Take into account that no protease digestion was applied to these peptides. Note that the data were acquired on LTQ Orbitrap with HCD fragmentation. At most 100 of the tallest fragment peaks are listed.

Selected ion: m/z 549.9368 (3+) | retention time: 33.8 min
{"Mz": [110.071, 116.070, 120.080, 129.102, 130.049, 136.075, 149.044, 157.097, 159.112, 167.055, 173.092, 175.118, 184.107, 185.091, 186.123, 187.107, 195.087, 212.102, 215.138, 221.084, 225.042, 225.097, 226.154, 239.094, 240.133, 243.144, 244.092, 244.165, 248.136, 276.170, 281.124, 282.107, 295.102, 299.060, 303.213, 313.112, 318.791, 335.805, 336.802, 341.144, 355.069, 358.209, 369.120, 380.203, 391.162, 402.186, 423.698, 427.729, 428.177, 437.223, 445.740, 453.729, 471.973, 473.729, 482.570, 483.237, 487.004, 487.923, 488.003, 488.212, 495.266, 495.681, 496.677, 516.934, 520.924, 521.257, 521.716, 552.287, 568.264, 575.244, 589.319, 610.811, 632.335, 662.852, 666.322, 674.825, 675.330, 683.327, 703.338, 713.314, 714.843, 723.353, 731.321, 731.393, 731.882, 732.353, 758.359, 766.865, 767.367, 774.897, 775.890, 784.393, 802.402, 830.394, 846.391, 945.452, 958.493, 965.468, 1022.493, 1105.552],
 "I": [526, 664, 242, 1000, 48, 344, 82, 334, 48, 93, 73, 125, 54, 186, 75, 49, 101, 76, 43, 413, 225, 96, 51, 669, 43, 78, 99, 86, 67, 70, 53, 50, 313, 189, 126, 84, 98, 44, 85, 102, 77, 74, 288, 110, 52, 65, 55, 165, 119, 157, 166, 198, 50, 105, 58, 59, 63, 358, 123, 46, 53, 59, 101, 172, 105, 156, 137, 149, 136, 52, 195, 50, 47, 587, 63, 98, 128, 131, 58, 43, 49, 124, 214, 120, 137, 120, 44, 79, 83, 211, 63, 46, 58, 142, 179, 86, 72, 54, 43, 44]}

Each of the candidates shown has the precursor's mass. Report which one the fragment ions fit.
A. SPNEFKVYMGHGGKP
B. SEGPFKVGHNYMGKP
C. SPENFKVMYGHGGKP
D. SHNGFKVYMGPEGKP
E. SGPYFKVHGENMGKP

SPNEFKVYMGHGGKP, option A. Matched b and y ions: 21 for A, 6 for B, 17 for C, 5 for D and 3 for E.

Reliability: 99%
Labelled peaks: 110.071 Imm-H, 116.070 y1, 120.080 Imm-F, 136.075 Imm-Y, 157.097 a2, 185.091 b2, 226.154 y2-H2O, 243.144 int. GGK, 244.165 y2, 248.136 y5 2+, 281.124 b3-H2O, 282.107 b3-NH3, 341.144 int. PNE, 358.209 y4, 380.203 int. HGGK, 391.162 int. NEF, 423.698 y8 2+, 428.177 b4, 483.237 b8 2+, 488.212 int. PNEF, 495.266 y5, 520.924 y14 3+, 521.257 y14 3+ iso1, 552.287 y6, 568.264 b10-H2O 2+, 575.244 b5, 610.811 y11 2+, 666.322 y12-H2O 2+, 675.330 y12 2+, 683.327 y7, 703.338 b6, 723.353 y13-H2O 2+, 732.353 y13 2+, 758.359 b14-NH3 2+, 766.865 b14 2+, 767.367 b14 2+ iso1, 784.393 b7-H2O, 802.402 b7, 846.391 y8, 945.452 y9, 965.468 b8